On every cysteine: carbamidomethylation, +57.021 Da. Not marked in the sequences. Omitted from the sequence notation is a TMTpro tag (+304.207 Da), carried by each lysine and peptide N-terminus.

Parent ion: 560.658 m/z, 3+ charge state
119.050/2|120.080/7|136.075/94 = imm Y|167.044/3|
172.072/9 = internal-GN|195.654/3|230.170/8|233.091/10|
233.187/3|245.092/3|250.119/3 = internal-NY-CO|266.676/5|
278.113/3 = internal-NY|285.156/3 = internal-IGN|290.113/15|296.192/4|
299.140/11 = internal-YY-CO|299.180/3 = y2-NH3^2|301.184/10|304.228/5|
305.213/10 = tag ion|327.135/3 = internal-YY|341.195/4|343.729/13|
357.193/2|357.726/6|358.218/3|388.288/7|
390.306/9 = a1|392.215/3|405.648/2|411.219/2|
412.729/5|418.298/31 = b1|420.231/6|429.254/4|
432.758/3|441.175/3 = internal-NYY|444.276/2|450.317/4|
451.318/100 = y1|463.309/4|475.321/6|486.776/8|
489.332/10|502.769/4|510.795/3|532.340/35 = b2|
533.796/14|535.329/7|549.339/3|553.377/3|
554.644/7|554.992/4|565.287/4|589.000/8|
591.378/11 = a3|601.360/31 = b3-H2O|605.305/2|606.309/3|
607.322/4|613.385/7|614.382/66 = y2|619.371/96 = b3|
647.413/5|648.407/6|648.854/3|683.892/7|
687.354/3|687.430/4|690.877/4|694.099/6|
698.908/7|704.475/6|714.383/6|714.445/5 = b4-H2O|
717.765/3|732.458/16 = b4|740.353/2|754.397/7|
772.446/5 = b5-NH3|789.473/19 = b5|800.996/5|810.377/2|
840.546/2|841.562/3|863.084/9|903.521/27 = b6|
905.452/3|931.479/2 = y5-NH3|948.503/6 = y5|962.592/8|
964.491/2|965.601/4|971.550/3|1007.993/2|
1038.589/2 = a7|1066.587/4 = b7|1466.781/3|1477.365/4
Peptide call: LNSIGNYYK, 0.99
PTMs: only the fixed ones; Elemental formula: C65[13C]14H124N14[15N]4O21; Monoisotopic mass: 1678.9540 Da; Backbone bonds with an ion: 8 of 8; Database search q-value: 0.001; From protein: Delta(24)-sterol reductase (DHCR24, Q15392); Protein positions: 293-301; Protein's organism: Homo sapiens; Neutral mass: 1678.952 Da; Order not fixed by the main ion series: none

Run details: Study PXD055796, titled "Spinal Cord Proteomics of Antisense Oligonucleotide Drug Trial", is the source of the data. Sample source (organism): Homo sapiens. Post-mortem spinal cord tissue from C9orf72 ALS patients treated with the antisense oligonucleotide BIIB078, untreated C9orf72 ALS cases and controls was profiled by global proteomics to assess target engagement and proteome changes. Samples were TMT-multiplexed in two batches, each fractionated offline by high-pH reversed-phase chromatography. Sample conditions: run type: fraction series; material: spinal cord tissue; extract: high-pH reversed-phase peptide fraction; fraction: 23. Protease for the digest: trypsin. Instrument = Orbitrap Astral; fragmentation = HCD.